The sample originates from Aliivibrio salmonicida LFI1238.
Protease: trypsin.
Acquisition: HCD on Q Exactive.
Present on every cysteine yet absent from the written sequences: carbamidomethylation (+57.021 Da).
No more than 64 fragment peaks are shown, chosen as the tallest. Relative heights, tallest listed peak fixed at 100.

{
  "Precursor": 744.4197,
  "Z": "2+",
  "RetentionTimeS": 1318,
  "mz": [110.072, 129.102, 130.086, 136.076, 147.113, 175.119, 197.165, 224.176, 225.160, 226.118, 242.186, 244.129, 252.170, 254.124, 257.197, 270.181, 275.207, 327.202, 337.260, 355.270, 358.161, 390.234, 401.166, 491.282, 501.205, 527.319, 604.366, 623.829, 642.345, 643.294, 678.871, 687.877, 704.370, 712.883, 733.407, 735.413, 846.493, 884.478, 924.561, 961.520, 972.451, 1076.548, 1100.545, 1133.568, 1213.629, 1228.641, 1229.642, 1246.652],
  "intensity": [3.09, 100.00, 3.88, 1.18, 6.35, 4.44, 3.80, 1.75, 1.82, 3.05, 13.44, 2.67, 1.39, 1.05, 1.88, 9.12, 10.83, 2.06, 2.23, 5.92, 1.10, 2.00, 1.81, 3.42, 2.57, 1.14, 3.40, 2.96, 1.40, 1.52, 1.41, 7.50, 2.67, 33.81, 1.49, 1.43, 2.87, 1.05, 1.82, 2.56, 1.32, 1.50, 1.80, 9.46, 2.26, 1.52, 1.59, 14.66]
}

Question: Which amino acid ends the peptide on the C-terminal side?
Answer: Lysine, i.e. K.

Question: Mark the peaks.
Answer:
ion	m/z
y1	147.113
y2	275.207
y3	390.234
y4	491.282
y5	604.366
y6	733.407
y7	846.493
y8	961.520
y9	1076.548
y10	1133.568
y11	1246.652
y11 2+	623.829
y12 2+	687.877
b2	242.186
b3	355.270
b5	527.319
b6	642.345
b8	884.478
b11	1213.629
y1-H2O	129.102
y1-NH3	130.086
y2-H2O	257.197
y11-H2O	1228.641
y12-H2O 2+	678.871
b2-H2O	224.176
b2-NH3	225.160
b3-H2O	337.260
p-H2O 2+	735.413
int DLE	358.161
int LGDD	401.166
y11-H2O iso1	1229.642

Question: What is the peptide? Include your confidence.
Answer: IKLGDDLELTDKK (confidence 0.99)

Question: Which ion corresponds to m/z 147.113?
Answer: The peak at m/z 147.113 comes from y1, that is, the last residue (K), charge 1+.

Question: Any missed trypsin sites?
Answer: The missed-cleavage count is 2, with no cut after K2 and K12.